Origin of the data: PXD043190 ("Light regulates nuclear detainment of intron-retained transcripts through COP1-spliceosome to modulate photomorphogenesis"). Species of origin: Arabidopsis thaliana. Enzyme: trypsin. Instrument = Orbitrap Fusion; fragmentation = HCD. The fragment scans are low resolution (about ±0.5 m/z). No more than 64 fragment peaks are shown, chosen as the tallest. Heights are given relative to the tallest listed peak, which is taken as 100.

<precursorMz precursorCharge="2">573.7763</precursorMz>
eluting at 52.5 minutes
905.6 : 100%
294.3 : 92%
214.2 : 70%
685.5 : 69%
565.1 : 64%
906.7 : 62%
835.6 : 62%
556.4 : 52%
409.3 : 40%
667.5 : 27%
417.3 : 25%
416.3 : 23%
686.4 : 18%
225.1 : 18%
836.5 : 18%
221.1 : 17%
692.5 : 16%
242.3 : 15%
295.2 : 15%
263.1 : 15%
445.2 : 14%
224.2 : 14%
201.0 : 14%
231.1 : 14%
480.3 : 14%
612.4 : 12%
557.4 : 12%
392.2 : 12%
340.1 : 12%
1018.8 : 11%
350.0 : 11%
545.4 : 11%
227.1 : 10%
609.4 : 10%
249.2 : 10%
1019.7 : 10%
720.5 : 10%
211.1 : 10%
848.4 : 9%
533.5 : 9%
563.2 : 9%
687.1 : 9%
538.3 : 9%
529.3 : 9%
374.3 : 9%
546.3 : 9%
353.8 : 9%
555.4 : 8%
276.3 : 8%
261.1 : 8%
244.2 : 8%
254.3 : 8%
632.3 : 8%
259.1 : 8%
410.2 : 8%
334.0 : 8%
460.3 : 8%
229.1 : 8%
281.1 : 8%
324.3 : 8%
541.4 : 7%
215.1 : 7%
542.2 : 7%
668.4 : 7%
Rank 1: QIGYEFDFK - 0.99
Mass error: -1.1 ppm; Backbone bonds with an ion: 6 of 8
Annotation: 214.2 (a2), 224.2 (b2-H2O), 225.1 (b2-NH3), 242.3 (b2), 276.3 (y2-H2O), 281.1 (b3-H2O), 294.3 (y2), 409.3 (y3), 410.2 (y3 isotope), 556.4 (y4), 557.4 (y4 isotope), 565.1 (prec-H2O++), 685.5 (y5), 686.4 (y5 isotope), 720.5 (b6-H2O), 835.6 (b7-H2O), 848.4 (y6), 905.6 (y7), 906.7 (y7 isotope)